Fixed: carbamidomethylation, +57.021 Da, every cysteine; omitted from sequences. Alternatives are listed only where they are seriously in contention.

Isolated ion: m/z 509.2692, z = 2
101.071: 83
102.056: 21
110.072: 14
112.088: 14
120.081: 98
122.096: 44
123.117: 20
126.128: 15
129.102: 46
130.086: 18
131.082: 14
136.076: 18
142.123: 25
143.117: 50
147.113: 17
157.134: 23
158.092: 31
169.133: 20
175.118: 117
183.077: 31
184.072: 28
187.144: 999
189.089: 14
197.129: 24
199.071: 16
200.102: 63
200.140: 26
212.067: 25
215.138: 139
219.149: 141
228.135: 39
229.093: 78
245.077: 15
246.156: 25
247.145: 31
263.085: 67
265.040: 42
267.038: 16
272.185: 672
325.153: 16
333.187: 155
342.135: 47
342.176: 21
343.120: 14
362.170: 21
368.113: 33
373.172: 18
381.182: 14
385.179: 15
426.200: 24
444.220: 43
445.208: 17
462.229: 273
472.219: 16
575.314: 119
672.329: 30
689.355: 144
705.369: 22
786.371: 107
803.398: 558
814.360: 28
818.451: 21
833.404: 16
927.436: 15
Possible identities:
1. TLNNIESAR (99%)
Modified residues: none | Molecular formula: C41H72N14O16 | Error: -1.2 ppm | Backbone bonds with an ion: 7 of 8 | Order taken from the database: T1-L2
Interpreted peaks: a2 187.144; y7 803.398; y4 462.229; y3 333.187; y6 689.355; b2 215.138; y5 575.314; y1 175.118; y7-NH3 786.371; int NN 229.093; y4-H2O 444.220; int LN 228.135; y1-NH3 158.092; y6-NH3 672.329; int LN-CO 200.140; y2 246.156; b2-H2O 197.129; b4-NH3 426.200; int LNN 342.176; imm E 102.056; y4-NH3 445.208; imm R-NH3 112.088

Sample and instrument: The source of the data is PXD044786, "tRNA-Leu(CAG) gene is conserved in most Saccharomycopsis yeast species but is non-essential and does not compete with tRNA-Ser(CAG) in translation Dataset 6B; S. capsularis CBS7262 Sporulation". Species of origin: Saccharomycopsis capsularis. Sample conditions: strain: CBS7262; material: cells; treatment: sporulation conditions; medium: YM agar; time: 24 days at 25°C. Protease: trypsin. Mass spectrometer used: Q Exactive. The peak lists were processed by MaxQuant, which moves fragments of known charge to their 1+ m/z.